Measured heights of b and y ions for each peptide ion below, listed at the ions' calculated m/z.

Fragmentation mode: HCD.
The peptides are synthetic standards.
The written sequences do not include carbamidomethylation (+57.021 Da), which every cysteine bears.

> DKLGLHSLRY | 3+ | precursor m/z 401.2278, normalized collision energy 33
182.081	4	y1
244.129	5	b2
332.692	4	b6(2+)
338.182	71	y2
357.213	13	b3
394.724	8	y6(2+)
414.235	14	b4
423.235	30	y7(2+)
451.266	16	y3
479.777	36	y8(2+)
527.319	5	b5
538.298	100	y4
543.825	3	y9(2+)
664.378	3	b6
675.357	38	y5
788.441	5	y6
845.463	16	y7

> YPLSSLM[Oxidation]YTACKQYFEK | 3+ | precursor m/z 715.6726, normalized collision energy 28
147.113	19	y1
261.123	30	b2
276.155	9	y2
374.207	7	b3
423.224	9	y3
461.239	5	b4
501.739	2	y7(2+)
537.258	2	y8(2+)
586.287	12	y4
714.346	12	y5
742.831	9	y11(2+)
799.373	12	y12(2+)
808.391	12	b7
842.441	9	y6
842.889	21	y13(2+)
886.405	100	y14(2+)
942.947	72	y15(2+)
991.474	23	y16(2+)
1002.471	14	y7
1073.508	16	y8
1174.556	12	y9
1337.620	5	y10

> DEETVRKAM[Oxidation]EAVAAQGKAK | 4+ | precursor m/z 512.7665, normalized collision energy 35
147.113	93	y1
218.150	58	y2
245.077	100	b2
266.166	8	y5(2+)
301.685	12	y6(2+)
337.203	8	y7(2+)
346.245	14	y3
374.119	19	b3
386.737	3	y8(2+)
402.520	2	b10(3+)
403.266	98	y4
426.199	5	b11(3+)
440.243	7	y13(3+)
465.238	3	b8(2+)
475.167	10	b4
525.300	2	y15(3+)
531.325	39	y5
538.756	3	b9(2+)
558.982	5	y16(3+)
601.996	7	y17(3+)
602.362	41	y6
603.277	10	b10(2+)
638.796	27	b11(2+)
673.399	33	y7
688.330	13	b12(2+)
723.848	8	b13(2+)
730.337	10	b6
759.367	3	b14(2+)
772.468	10	y8
929.469	5	b8
972.547	3	y10

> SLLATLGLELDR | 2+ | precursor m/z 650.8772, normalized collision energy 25
175.119	3	y1
201.123	35	b2
290.146	4	y2
314.207	33	b3
385.245	14	b4
403.230	6	y3
458.759	4	y8(2+)
486.292	11	b5
494.277	1	y9(2+)
532.273	14	y4
550.819	15	y10(2+)
599.376	6	b6
645.357	15	y5
656.398	3	b7
702.378	100	y6
769.482	2	b8
815.462	36	y7
898.524	2	b9
916.510	54	y8
987.547	52	y9
1100.631	24	y10

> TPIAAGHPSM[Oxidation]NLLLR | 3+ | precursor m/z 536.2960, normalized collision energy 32
175.119	13	y1
199.108	22	b2
288.203	5	y2
312.192	10	b3
383.229	5	b4
401.287	5	y3
480.271	44	y8(2+)
511.287	1	b6
514.371	2	y4
548.800	12	y9(2+)
577.311	9	y10(2+)
612.830	24	y11(2+)
628.414	7	y5
648.346	100	b7
704.890	51	y13(2+)
753.417	9	y14(2+)
775.449	6	y6
862.482	10	y7
959.534	55	y8
1153.615	1	y10

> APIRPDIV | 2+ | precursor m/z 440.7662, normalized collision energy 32
118.086	46	y1
169.097	14	b2
231.170	65	y2
325.685	14	b6(2+)
405.248	51	y7(2+)
438.282	9	b4
443.250	8	y4
599.351	35	y5
650.362	100	b6
712.435	79	y6
763.446	22	b7
809.488	38	y7

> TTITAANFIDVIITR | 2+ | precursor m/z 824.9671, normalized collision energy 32
175.119	8	y1
203.103	29	b2
276.167	13	y2
316.187	8	b3
389.251	26	y3
417.234	15	b4
488.271	3	b5
502.335	22	y4
601.403	37	y5
673.352	1	b7
716.430	47	y6
820.420	5	b8
829.514	66	y7
976.583	55	y8
1090.625	88	y9
1161.663	100	y10
1232.700	66	y11
1333.747	66	y12
1446.832	10	y13

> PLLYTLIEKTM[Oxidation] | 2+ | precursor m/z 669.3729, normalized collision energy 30
166.053	5	y1
211.144	100	b2
267.101	13	y2
324.228	55	b3
395.196	22	y3
487.292	11	b4
524.238	31	y4
588.339	6	b5
637.323	30	y5
750.407	16	y6
851.454	36	y7
1014.518	31	y8
1127.602	21	y9
1240.686	6	y10

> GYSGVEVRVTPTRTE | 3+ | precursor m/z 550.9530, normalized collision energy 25
148.060	6	y1
221.092	12	b2
308.124	4	b3
480.267	2	y8(2+)
529.801	6	y9(2+)
594.323	17	y10(2+)
603.310	7	y5
643.857	7	y11(2+)
672.367	27	y12(2+)
704.357	1	y6
715.884	100	y13(2+)
752.399	2	b14(2+)